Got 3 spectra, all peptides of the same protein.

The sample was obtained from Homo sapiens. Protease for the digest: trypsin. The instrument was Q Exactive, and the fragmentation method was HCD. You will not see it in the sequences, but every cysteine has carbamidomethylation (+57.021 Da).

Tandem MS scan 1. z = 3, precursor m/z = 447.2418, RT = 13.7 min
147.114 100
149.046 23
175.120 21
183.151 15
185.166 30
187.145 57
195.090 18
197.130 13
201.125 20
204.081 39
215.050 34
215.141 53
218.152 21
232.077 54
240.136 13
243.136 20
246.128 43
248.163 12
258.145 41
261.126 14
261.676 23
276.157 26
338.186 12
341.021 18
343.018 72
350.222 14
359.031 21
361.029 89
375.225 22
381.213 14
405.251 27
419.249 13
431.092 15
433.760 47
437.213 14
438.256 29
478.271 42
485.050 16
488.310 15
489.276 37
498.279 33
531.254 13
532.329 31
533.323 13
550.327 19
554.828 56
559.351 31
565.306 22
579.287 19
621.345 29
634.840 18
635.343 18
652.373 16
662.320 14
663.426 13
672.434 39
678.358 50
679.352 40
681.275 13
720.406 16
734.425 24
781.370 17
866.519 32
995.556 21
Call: ACLEGHLAIVEK, very high
Matched peaks: 147.11 y1, 204.08 a2, 232.08 b2, 258.15 y2-H2O, 276.16 y2, 375.23 y3, 405.25 y7^2+, 433.76 y8^2+, 437.21 internal LEGH, 488.31 y4, 489.28 y9-H2O^2+, 498.28 y9^2+, 554.83 y10^2+, 559.35 y5, 634.84 y11^2+, 635.34 y11^2+ M+1, 672.43 y6, 781.37 b7, 866.52 y8, 995.56 y9

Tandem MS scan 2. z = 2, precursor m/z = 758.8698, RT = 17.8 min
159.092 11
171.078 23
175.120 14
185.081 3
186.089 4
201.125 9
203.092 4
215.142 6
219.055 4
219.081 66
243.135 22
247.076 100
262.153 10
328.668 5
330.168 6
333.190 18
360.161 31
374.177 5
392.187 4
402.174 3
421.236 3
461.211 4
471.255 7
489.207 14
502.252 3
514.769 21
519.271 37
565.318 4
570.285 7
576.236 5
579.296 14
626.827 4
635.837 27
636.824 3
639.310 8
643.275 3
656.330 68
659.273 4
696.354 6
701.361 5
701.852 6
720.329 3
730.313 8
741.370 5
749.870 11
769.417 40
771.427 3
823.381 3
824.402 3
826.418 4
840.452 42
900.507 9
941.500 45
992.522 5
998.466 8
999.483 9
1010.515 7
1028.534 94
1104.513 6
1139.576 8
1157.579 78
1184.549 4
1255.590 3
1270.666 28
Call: DMLESTAIHWASR, very high
Matched peaks: 159.09 imm. W, 175.12 y1, 215.14 internal LE-CO, 219.08 a2, 243.14 internal LE, 247.08 b2, 262.15 y2, 330.17 internal LES, 333.19 y3, 360.16 b3, 374.18 internal MLE, 461.21 a4, 471.26 y8^2+, 489.21 b4, 514.77 y9^2+, 519.27 y4, 570.29 y10-H2O^2+, 576.24 b5, 579.30 y10^2+, 626.83 y11-H2O^2+, 635.84 y11^2+, 639.31 y5-NH3, 656.33 y5, 659.27 b6-H2O, 701.36 y12^2+, 730.31 b7-H2O, 749.87 precursor-H2O^2+, 769.42 y6, 840.45 y7, 941.50 y8, 998.47 b9, 1010.52 y9-H2O, 1028.53 y9, 1139.58 y10-H2O, 1157.58 y10, 1184.55 b10, 1255.59 b11, 1270.67 y11

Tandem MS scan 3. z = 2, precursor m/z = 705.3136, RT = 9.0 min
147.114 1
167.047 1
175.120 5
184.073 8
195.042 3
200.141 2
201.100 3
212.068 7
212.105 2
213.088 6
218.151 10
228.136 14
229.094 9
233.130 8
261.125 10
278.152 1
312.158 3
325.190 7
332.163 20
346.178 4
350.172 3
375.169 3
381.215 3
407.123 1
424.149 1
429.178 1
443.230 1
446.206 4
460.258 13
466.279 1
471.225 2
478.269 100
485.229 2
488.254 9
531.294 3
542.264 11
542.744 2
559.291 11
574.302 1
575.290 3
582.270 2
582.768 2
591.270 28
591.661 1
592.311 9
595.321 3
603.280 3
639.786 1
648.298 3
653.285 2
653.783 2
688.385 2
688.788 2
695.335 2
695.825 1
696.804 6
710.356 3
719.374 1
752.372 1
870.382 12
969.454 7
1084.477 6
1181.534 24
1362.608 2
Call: NNPDVCDEYKR, very high
Matched peaks: 175.12 y1, 201.10 a2, 212.07 b2-NH3, 229.09 b2, 312.16 internal PDV, 424.15 b4-NH3, 466.28 y3, 485.23 y7^2+, 542.74 y8^2+, 582.27 y9-H2O^2+, 582.77 y9-H2O^2+ M+1, 591.27 y9^2+, 595.32 y4, 639.79 y10-NH3^2+, 648.30 y10^2+, 696.80 precursor-NH3^2+, 710.36 y5, 870.38 y6, 969.45 y7, 1084.48 y8, 1181.53 y9

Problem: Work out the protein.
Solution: Ankyrin repeat domain-containing protein 1 (ANKRD1, Q15327).

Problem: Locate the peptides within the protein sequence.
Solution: NNPDVCDEYKR (144-154), ACLEGHLAIVEK (160-171), DMLESTAIHWASR (183-195).

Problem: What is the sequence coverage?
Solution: 36 of 319 amino acid residues (11%).